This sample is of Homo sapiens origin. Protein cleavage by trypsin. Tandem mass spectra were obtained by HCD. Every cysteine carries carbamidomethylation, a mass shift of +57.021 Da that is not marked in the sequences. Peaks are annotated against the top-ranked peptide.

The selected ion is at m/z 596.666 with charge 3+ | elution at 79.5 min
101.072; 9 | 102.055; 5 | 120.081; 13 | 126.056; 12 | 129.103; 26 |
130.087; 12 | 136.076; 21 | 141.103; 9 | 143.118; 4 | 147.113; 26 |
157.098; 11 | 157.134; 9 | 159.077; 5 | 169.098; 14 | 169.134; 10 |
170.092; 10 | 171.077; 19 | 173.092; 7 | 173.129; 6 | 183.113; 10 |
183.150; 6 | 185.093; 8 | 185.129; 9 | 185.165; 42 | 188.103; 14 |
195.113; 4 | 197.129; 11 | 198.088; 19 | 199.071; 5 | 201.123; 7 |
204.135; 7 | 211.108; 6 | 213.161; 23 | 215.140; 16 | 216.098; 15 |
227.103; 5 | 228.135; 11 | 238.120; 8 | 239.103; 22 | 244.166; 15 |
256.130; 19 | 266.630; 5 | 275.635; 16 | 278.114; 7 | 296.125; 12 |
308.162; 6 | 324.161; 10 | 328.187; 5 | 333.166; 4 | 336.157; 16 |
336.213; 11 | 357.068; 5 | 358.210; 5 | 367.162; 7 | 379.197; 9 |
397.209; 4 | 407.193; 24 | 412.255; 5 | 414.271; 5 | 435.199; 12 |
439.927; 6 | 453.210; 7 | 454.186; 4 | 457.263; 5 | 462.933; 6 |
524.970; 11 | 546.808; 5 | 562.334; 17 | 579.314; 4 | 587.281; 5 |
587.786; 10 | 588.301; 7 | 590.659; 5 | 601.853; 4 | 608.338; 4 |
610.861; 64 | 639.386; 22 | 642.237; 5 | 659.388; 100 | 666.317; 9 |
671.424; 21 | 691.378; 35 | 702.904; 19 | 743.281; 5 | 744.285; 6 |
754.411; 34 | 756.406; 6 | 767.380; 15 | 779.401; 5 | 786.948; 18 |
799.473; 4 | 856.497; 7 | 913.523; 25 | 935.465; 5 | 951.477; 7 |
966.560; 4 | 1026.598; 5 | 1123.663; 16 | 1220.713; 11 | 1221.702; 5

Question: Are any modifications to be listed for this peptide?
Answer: The answer is no.

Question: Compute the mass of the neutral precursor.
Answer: Computed: 1786.976 Da. Method: (m/z − 1.00728) × 3.

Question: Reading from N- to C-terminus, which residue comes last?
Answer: Lysine (K)

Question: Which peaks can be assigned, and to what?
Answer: 659.388: y14(2+), 610.861: y13(2+), 147.113: y1, 129.103: y1-H2O, 913.523: y10, 671.424: y6, 256.130: SPA internal, 198.088: b2-H2O, 702.904: y15(2+), 786.948: y17(2+), 562.334: y12(2+), 1123.663: y12, 216.098: b2, 188.103: a2, 130.087: y1-NH3, 296.125: b3-NH3, 228.135: LGG internal, 336.213: y6(2+), 524.970: y17(3+), 1220.713: y13, 101.072: a1, 379.197: SPPP internal, 238.120: SPA-H2O internal, 453.210: b5-H2O, 201.123: y2-NH3, 856.497: y9, 367.162: b4-NH3, 1026.598: y11, 199.071: b2-NH3, 590.659: parent-H2O(3+), 457.263: y10(2+), 799.473: y8, 601.853: y13-H2O(2+)

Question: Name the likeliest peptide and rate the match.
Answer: QSPASPPPLGGGAPVRTAK [high, 99%]